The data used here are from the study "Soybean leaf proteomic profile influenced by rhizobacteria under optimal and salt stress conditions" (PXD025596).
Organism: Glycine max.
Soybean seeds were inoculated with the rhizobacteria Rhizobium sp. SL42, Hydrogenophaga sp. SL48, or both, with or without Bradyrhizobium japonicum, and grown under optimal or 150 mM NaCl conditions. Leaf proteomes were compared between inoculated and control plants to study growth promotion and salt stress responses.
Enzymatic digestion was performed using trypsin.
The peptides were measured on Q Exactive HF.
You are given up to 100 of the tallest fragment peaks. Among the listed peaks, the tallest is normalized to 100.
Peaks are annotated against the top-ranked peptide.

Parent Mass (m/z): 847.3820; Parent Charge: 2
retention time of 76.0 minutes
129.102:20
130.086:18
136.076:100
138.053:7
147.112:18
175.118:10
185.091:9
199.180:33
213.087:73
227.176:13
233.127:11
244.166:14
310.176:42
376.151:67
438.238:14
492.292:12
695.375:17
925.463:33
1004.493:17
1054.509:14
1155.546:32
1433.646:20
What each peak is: y1-H2O+ (129.102), y1-NH3+ (130.086), immonium Y (136.076), y1+ (147.112), internal-PD-CO (185.091), internal-PD (213.087), a2+ (233.127), y2+ (310.176), b3+ (376.151), y3+ (438.238), y6+ (695.375), y8+ (925.463), y9+ (1054.509), y10+ (1155.546), y12+ (1433.646)
ID: YPDYTETESGLQYK
Match confidence: secure
Monoisotopic mass: 1692.7519 Da | Precursor error: -1.4 ppm | Explained intensity: 82% | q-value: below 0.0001 | Observed mass: 1692.749 Da